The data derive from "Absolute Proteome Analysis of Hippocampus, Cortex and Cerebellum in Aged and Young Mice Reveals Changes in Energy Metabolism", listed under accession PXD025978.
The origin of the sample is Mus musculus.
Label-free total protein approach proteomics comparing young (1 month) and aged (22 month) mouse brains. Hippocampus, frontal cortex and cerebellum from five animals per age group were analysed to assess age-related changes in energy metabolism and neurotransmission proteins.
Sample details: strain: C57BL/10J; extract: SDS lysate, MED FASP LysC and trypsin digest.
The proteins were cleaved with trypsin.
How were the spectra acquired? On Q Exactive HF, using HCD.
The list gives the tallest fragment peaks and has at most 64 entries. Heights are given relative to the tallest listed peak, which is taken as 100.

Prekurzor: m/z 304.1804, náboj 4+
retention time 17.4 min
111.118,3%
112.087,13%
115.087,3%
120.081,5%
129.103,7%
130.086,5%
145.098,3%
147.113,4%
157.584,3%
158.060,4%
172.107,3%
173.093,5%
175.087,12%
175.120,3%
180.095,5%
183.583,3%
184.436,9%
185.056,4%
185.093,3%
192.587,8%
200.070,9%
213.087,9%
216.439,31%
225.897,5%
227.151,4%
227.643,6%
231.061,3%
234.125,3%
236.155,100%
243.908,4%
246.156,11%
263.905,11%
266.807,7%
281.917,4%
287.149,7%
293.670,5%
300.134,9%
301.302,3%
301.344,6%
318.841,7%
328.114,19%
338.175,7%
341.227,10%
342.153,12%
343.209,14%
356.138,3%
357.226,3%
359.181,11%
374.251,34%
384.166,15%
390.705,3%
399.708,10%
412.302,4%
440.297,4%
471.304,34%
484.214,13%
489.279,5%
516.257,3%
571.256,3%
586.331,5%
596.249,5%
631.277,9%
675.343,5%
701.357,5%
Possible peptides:
1. RIAVVGEGREK (high)
Formula: C51H92N18O16; Calculated mass: 1212.6939 Da; Cleavages seen: 5 of 10; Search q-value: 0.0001
Peaks accounted for: imm R-NH3 (112.087), y1-H2O (129.103), y1-NH3 (130.086), y1 (147.113), y6²⁺ (338.175), b3 (341.227), a4 (412.302), b4 (440.297), y4 (489.279), y6 (675.343)